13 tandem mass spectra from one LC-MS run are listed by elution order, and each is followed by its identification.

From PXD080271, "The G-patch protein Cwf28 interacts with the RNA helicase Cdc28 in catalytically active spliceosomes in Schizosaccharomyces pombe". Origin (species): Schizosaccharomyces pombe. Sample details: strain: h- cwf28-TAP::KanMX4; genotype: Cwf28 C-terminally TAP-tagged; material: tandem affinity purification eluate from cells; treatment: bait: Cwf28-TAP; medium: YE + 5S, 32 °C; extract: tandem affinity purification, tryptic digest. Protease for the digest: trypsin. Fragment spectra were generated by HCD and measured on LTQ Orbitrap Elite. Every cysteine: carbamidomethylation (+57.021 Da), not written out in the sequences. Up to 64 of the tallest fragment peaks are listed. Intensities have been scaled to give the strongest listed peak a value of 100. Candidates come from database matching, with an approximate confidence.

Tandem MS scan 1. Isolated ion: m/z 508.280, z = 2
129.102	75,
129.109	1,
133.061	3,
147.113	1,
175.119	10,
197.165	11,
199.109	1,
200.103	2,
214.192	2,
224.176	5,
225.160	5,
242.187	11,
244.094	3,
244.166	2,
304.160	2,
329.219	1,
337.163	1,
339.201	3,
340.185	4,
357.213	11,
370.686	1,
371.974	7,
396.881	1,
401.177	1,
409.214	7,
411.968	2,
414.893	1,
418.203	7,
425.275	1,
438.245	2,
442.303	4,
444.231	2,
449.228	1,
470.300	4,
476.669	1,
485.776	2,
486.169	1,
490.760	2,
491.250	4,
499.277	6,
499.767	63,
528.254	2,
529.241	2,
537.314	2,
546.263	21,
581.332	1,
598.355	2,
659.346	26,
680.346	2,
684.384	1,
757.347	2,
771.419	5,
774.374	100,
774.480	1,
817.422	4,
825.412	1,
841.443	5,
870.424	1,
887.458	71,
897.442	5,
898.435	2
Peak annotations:
175.119 → y1
304.160 → y2
418.203 → y3
546.263 → y4
659.346 → y5
774.374 → y6
887.458 → y7
444.231 → y7^2
242.187 → b2
357.213 → b3
470.300 → b4
598.355 → b5
841.443 → b7
401.177 → y3-NH3
528.254 → y4-H2O
529.241 → y4-NH3
757.347 → y6-NH3
870.424 → y7-NH3
224.176 → b2-H2O
225.160 → b2-NH3
339.201 → b3-H2O
340.185 → b3-NH3
581.332 → b5-NH3
214.192 → a2
329.219 → a3
442.303 → a4
499.277 → p-H2O^2
499.767 → p-NH3^2
244.094 → NE internal
Peptide: KLDIQNER, 99%
Mods: none
Matched intensity: 71%
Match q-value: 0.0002
Protein match: Serine/threonine-protein phosphatase 2B catalytic subunit (ppb1, Q12705)
Organism: Schizosaccharomyces pombe

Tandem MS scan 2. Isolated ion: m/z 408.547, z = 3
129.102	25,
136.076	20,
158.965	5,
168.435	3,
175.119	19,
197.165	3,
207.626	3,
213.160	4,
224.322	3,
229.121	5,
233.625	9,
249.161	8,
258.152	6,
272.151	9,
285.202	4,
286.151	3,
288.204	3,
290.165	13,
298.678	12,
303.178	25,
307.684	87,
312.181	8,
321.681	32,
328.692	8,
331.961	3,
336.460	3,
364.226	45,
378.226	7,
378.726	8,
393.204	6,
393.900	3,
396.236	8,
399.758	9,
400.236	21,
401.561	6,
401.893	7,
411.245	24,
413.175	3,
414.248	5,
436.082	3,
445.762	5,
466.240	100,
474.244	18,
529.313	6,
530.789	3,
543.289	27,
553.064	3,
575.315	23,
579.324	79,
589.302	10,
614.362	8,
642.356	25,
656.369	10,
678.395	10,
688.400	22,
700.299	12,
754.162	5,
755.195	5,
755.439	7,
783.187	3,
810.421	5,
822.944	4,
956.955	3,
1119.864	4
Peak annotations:
175.119 → y1
312.181 → y2
411.245 → y3
810.421 → y7
474.244 → y8^2
530.789 → y9^2
700.299 → b6
249.161 → a2
136.076 → Imm-Y
Peptide: YLHDNGIVHR, 90%
Mods: none
Matched intensity: 13%
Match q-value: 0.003
Protein match: Calcium/calmodulin-dependent protein kinase type I (cmk1, Q9P7I2)
Organism: Schizosaccharomyces pombe

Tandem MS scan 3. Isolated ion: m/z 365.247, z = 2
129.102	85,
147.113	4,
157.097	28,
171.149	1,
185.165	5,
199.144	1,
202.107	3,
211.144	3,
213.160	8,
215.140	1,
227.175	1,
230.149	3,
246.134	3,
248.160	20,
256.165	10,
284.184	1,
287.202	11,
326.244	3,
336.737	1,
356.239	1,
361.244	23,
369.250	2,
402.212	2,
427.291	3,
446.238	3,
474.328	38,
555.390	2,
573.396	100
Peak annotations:
147.113 → y1
248.160 → y2
361.244 → y3
474.328 → y4
573.396 → y5
287.202 → y5^2
336.737 → y6^2
157.097 → b2
256.165 → b3
369.250 → b4
230.149 → y2-H2O
555.390 → y5-H2O
129.102 → a2
356.239 → p-H2O^2
171.149 → VV-CO internal
185.165 → VL-CO internal
199.144 → VV internal
213.160 → VL internal
215.140 → IT internal
227.175 → LI internal
326.244 → VLI internal
427.291 → VLIT internal
Peptide: GVVLITK, 99%
Mods: none
Matched intensity: 96%
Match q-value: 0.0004
Protein match: Large ribosomal subunit protein eL28 (rpl44, O14069)
Organism: Schizosaccharomyces pombe

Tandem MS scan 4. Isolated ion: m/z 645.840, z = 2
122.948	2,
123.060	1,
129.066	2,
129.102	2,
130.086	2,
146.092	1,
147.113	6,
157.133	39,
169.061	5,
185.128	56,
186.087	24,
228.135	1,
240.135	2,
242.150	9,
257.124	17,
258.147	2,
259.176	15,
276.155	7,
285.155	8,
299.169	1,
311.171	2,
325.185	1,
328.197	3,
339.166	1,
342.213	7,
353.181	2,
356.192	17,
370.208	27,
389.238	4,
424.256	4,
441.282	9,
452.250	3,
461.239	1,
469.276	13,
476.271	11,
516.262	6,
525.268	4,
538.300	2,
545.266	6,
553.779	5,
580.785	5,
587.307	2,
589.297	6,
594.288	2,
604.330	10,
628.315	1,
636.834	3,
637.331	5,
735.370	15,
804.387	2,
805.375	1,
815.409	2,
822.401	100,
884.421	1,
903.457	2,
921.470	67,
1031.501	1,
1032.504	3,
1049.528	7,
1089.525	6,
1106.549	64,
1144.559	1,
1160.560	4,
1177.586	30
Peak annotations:
147.113 → y1
276.155 → y2
389.238 → y3
476.271 → y4
604.330 → y5
735.370 → y6
822.401 → y7
921.470 → y8
461.239 → y8^2
1049.528 → y9
525.268 → y9^2
1106.549 → y10
553.779 → y10^2
1177.586 → y11
589.297 → y11^2
185.128 → b2
242.150 → b3
370.208 → b4
469.276 → b5
815.409 → b8
1144.559 → b11
129.102 → y1-H2O
130.086 → y1-NH3
258.147 → y2-H2O
587.307 → y5-NH3
804.387 → y7-H2O
805.375 → y7-NH3
903.457 → y8-H2O
1032.504 → y9-NH3
516.262 → y9-H2O^2
1089.525 → y10-NH3
545.266 → y10-NH3^2
1160.560 → y11-NH3
580.785 → y11-NH3^2
353.181 → b4-NH3
452.250 → b5-NH3
538.300 → b6-H2O
884.421 → b9-H2O
157.133 → a2
342.213 → a4
441.282 → a5
636.834 → p-H2O^2
637.331 → p-NH3^2
129.066 → AG internal
186.087 → GQ internal
228.135 → QV internal
257.124 → AGQ internal
285.155 → GQV internal
356.192 → AGQV internal
Peptide: IAGQVSMQSLEK, 99%
Mods: none
Matched intensity: 94%
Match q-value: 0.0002
Protein match: Pre-mRNA-splicing factor prp5 (prp5, O13615)
Organism: Schizosaccharomyces pombe

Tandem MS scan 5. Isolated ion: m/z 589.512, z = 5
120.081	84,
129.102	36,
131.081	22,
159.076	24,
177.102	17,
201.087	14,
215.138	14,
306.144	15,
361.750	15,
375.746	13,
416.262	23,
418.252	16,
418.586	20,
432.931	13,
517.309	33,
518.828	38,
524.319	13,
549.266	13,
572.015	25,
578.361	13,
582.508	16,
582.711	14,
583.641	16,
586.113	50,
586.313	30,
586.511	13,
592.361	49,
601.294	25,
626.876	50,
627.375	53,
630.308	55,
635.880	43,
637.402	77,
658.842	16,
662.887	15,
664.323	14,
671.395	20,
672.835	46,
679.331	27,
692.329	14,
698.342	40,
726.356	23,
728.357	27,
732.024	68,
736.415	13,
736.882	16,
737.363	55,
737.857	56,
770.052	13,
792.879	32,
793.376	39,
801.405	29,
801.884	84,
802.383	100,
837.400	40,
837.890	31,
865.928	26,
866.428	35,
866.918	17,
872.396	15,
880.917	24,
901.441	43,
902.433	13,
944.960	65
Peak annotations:
416.262 → y3
517.309 → y4
672.835 → y11^2
737.363 → y12^2
801.884 → y13^2
837.400 → y14^2
880.917 → y15^2
901.441 → y24^3
518.828 → b10^2
592.361 → b11^2
635.880 → b12^2
671.395 → b13^2
664.323 → y11-NH3^2
728.357 → y12-H2O^2
792.879 → y13-H2O^2
793.376 → y13-NH3^2
872.396 → y15-NH3^2
626.876 → b12-H2O^2
627.375 → b12-NH3^2
662.887 → b13-NH3^2
586.113 → p-NH3^5
131.081 → TG-CO internal
159.076 → TG internal
201.087 → AE internal
215.138 → IT internal
306.144 → TGF internal
120.081 → Imm-F
586.313 → p-NH3^5 iso1
586.511 → p-NH3^5 iso2
802.383 → y13^2 iso1
Peptide: KLKGPQLITGFSAEEGVHYQNETIQR, 90%
Mods: none
Matched intensity: 55%
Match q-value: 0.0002
Protein match: Pre-mRNA-splicing factor cwf28 (cwf28, O43031)
Organism: Schizosaccharomyces pombe

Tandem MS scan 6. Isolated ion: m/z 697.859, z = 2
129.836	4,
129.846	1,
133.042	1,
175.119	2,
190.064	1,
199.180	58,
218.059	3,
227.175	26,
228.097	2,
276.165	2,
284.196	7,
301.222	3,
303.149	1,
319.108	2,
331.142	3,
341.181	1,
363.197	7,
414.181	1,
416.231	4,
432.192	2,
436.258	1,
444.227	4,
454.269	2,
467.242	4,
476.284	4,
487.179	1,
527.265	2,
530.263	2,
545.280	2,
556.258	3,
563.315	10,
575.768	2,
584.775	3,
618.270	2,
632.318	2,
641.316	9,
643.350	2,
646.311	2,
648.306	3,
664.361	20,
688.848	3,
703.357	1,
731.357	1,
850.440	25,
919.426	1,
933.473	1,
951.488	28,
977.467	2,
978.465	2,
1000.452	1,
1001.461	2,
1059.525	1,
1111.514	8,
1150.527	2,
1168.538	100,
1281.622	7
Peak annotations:
175.119 → y1
276.165 → y2
363.197 → y3
476.284 → y4
563.315 → y5
664.361 → y6
850.440 → y7
951.488 → y8
1111.514 → y9
556.258 → y9^2
1168.538 → y10
584.775 → y10^2
1281.622 → y11
641.316 → y11^2
227.175 → b2
284.196 → b3
444.227 → b4
545.280 → b5
731.357 → b6
919.426 → b8
933.473 → y8-H2O
467.242 → y8-H2O^2
1150.527 → y10-H2O
575.768 → y10-H2O^2
527.265 → b5-H2O
199.180 → a2
416.231 → a4
703.357 → a6
688.848 → p-H2O^2
190.064 → GC-CO internal
218.059 → GC internal
319.108 → GCT internal
331.142 → IGC internal
432.192 → IGCT internal
133.042 → Imm-C(cam)
Peptide: IIGCTWTSLSTR, 99%
Mods: only the fixed ones
Matched intensity: 90%
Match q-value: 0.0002
Protein match: Pre-mRNA-splicing factor cwf11 (cwf11, O94508)
Organism: Schizosaccharomyces pombe

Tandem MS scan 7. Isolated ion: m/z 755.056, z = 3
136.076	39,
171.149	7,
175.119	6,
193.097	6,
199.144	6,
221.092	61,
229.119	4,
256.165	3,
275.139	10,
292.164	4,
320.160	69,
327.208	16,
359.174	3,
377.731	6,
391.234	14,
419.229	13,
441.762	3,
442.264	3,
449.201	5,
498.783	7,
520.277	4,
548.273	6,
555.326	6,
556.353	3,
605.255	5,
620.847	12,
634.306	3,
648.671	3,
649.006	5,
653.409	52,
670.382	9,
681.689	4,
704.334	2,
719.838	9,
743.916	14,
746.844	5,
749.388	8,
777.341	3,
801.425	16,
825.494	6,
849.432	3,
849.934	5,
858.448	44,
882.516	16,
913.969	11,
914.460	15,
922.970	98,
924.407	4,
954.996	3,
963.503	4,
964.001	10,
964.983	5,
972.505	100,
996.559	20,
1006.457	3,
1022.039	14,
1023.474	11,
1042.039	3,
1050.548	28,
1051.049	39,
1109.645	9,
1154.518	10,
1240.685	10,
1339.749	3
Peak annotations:
175.119 → y1
556.353 → y5
653.409 → y6
327.208 → y6^2
377.731 → y7^2
825.494 → y8
882.516 → y9
441.762 → y9^2
996.559 → y10
498.783 → y10^2
1109.645 → y11
555.326 → y11^2
1240.685 → y12
620.847 → y12^2
1339.749 → y13
670.382 → y13^2
743.916 → y14^2
801.425 → y15^2
858.448 → y16^2
922.970 → y17^2
972.505 → y18^2
648.671 → y18^3
1022.039 → y19^2
1050.548 → y20^2
221.092 → b2
320.160 → b3
419.229 → b4
548.273 → b5
777.341 → b7
924.407 → b8
1023.474 → b9
1154.518 → b10
849.934 → y16-NH3^2
913.969 → y17-H2O^2
914.460 → y17-NH3^2
963.503 → y18-H2O^2
1042.039 → y20-NH3^2
1006.457 → b9-NH3
193.097 → a2
292.164 → a3
391.234 → a4
520.277 → a5
749.388 → p-NH3^3
171.149 → VV-CO internal
199.144 → VV internal
229.119 → VE internal
256.165 → GVV internal
359.174 → MLN internal
136.076 → Imm-Y
442.264 → y9^2 iso1
649.006 → y18^3 iso1
964.001 → y18-H2O^2 iso1
1051.049 → y20^2 iso1
Peptide: YGVVENDFVMLNGATPGPVKR, 99%
Mods: none
Matched intensity: 94%
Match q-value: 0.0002

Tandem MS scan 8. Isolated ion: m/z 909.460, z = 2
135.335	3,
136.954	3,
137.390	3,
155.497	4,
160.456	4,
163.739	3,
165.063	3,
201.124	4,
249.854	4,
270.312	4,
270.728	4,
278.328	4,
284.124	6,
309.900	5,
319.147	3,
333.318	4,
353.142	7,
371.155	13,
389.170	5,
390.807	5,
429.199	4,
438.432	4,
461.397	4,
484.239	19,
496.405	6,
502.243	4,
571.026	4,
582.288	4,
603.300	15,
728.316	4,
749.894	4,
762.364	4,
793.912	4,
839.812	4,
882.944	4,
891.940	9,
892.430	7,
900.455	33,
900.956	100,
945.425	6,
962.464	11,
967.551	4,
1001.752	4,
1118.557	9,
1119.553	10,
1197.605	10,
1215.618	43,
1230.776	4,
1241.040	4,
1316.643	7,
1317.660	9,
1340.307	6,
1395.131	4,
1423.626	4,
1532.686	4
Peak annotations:
762.364 → y7
962.464 → y9
1118.557 → y11
1215.618 → y12
1316.643 → y13
389.170 → b4
502.243 → b5
603.300 → b6
1197.605 → y12-H2O
749.894 → y15-H2O^2
793.912 → y16-NH3^2
284.124 → b3-H2O
371.155 → b4-H2O
484.239 → b5-H2O
900.455 → p-H2O^2
900.956 → p-NH3^2
201.124 → SL internal
1119.553 → y11 iso1
Peptide: [Acetyl]-ATSSLTPGVSLDENGSIK, 90%
Mods: acetylation on the N-terminus
Matched intensity: 65%
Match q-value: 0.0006
Protein match: Small ribosomal subunit protein uS7A (rps5, O14277)
Organism: Schizosaccharomyces pombe

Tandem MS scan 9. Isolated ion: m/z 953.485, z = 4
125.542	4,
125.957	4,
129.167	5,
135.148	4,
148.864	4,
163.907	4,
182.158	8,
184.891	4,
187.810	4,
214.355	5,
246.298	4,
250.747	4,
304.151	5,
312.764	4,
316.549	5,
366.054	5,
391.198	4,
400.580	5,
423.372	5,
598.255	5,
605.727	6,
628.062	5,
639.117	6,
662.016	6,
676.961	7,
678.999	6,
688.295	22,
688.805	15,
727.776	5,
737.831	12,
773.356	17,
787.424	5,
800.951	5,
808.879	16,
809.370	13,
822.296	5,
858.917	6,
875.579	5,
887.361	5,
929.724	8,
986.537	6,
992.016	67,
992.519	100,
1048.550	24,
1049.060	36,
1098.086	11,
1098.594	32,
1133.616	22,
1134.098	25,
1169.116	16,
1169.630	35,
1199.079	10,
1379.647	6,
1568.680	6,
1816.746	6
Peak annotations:
787.424 → y7
986.537 → y9
992.016 → y18^2
1048.550 → y19^2
1098.086 → y20^2
1133.616 → y21^2
1169.116 → y22^2
688.295 → b14^2
737.831 → b15^2
773.356 → b16^2
808.879 → b17^2
1199.079 → b24^2
992.519 → y18^2 iso1
1049.060 → y19^2 iso1
Peptide: KGDATDVSGAEQTDVAAVLPITQEAVEEAKPITEEAK, 90%
Mods: none
Matched intensity: 54%
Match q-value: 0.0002
Protein match: Large ribosomal subunit protein eL13 (rpl13, O74175)
Organism: Schizosaccharomyces pombe

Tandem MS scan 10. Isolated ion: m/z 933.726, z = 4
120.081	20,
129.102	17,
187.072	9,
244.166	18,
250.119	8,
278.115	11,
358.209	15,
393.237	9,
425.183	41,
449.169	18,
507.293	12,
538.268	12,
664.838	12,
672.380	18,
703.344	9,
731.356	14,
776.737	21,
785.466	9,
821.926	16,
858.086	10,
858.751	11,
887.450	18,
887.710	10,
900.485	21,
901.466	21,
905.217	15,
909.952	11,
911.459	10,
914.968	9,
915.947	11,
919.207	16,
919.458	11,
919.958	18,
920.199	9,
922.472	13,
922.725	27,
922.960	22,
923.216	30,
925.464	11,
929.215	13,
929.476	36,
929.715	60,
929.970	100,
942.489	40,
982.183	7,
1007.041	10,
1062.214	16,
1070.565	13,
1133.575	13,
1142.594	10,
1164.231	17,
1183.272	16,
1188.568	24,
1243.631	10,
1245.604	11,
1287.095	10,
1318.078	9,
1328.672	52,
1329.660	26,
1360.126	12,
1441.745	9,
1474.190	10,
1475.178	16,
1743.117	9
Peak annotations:
244.166 → y2
358.209 → y3
672.380 → y5
785.466 → y6
393.237 → y6^2
900.485 → y7
507.293 → y8^2
942.489 → y16^2
1070.565 → y19^2
776.737 → y21^3
929.476 → y25^3
1062.214 → y28^3
1133.575 → y30^3
187.072 → b2
449.169 → b4
731.356 → b13^2
1188.568 → b22^2
1474.190 → b27^2
129.102 → y1-H2O
915.947 → b17-H2O^2
929.215 → p-H2O^4
120.081 → Imm-F
Peptide: DAFDVNQRPTFLGMGAKPVDSELTELDIWKNPK, 99%
Mods: none
Matched intensity: 33%
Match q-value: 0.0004
Protein match: Pre-mRNA-splicing factor cwf28 (cwf28, O43031)
Organism: Schizosaccharomyces pombe

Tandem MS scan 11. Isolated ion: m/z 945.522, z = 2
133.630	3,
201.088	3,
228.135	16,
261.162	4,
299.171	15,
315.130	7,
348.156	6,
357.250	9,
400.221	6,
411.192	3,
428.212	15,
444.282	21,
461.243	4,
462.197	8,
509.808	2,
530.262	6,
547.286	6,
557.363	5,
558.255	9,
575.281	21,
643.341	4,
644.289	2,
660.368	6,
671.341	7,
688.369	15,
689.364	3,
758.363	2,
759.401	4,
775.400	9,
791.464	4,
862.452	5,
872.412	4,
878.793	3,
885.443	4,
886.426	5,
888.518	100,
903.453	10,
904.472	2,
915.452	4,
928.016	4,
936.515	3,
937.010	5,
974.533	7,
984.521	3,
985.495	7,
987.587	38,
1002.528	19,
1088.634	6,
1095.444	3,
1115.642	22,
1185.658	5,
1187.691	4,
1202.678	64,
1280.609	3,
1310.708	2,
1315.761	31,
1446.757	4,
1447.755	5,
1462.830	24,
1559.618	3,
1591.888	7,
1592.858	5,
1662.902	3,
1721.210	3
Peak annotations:
357.250 → y3
444.282 → y4
557.363 → y5
791.464 → y7
888.518 → y8
987.587 → y9
1115.642 → y10
1202.678 → y11
1315.761 → y12
1462.830 → y13
1591.888 → y14
1662.902 → y15
228.135 → b2
299.171 → b3
428.212 → b4
575.281 → b5
688.369 → b6
775.400 → b7
903.453 → b8
1002.528 → b9
1446.757 → b13
1185.658 → y11-NH3
411.192 → b4-NH3
558.255 → b5-NH3
671.341 → b6-NH3
758.363 → b7-NH3
885.443 → b8-H2O
886.426 → b8-NH3
984.521 → b9-H2O
985.495 → b9-NH3
400.221 → a4
547.286 → a5
660.368 → a6
974.533 → a9
936.515 → p-H2O^2
937.010 → p-NH3^2
201.088 → AE internal
261.162 → FL internal
315.130 → NAE internal
348.156 → AEF internal
461.243 → AEFL internal
462.197 → NAEF internal
1447.755 → b13 iso1
Peptide: LNAEFLSQVPSFISPLK, 99%
Mods: none
Matched intensity: 88%
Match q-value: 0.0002
Protein match: U2 small nuclear ribonucleoprotein A' (lea1, Q9USX8)
Organism: Schizosaccharomyces pombe

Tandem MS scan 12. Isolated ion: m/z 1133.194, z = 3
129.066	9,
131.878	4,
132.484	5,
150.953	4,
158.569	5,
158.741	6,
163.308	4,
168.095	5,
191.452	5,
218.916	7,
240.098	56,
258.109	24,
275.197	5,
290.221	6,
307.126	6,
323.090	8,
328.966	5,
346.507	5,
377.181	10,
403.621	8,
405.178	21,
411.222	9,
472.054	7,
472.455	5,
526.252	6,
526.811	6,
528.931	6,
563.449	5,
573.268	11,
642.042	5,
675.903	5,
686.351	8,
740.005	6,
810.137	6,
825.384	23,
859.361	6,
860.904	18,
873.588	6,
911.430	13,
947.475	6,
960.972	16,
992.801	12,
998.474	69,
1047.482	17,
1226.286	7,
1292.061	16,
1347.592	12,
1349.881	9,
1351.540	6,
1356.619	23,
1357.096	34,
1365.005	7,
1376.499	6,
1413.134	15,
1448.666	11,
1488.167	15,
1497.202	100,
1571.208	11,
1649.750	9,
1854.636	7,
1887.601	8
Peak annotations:
1649.750 → y14
825.384 → y14^2
860.904 → y15^2
911.430 → y16^2
960.972 → y17^2
1356.619 → y24^2
1413.134 → y25^2
1448.666 → y26^2
1497.202 → y27^2
998.474 → y27^3
258.109 → b2
405.178 → b3
573.268 → b5
686.351 → b6
1347.592 → y24-H2O^2
240.098 → b2-H2O
377.181 → a3
411.222 → PALE internal
526.252 → PALED internal
Peptide: [Acetyl]-SQFPALEDFDDGLVTAPVDDSKNNTDFLER, 90%
Mods: acetylation on the N-terminus
Matched intensity: 59%
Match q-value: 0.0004
Protein match: Clathrin light chain (clc1, Q9USP6)
Organism: Schizosaccharomyces pombe

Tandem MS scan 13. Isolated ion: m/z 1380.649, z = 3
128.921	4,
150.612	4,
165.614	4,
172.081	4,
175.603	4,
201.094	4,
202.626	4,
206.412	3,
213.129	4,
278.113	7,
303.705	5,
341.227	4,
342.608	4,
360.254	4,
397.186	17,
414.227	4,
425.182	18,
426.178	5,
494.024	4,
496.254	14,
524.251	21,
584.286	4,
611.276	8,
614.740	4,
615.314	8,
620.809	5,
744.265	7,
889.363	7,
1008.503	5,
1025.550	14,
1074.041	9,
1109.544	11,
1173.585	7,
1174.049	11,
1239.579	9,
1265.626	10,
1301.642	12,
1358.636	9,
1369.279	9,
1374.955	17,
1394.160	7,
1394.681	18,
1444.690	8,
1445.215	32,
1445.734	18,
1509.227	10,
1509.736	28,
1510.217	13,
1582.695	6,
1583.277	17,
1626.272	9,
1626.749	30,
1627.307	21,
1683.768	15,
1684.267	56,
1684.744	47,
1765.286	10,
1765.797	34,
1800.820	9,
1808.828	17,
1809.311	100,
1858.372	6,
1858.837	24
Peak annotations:
615.314 → y5
1025.550 → y9
1173.585 → y20^2
1265.626 → y22^2
1394.160 → y25^2
1444.690 → y26^2
1509.227 → y27^2
1626.272 → y29^2
1683.768 → y30^2
1765.286 → y31^2
1808.828 → y32^2
1858.372 → y33^2
278.113 → b3
425.182 → b4
524.251 → b5
611.276 → b6
889.363 → b8
397.186 → a4
496.254 → a5
1374.955 → p-NH3^3
1509.736 → y27^2 iso1
1684.267 → y30^2 iso1
1765.797 → y31^2 iso1
Peptide: GYGFVSYDSFETADAAIEAMNNQFLMNKPITVSYAFK, 90%
Mods: none
Matched intensity: 41%
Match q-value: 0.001
Protein match: Spliceosome-associated protein 49 (sap49, O14102)
Organism: Schizosaccharomyces pombe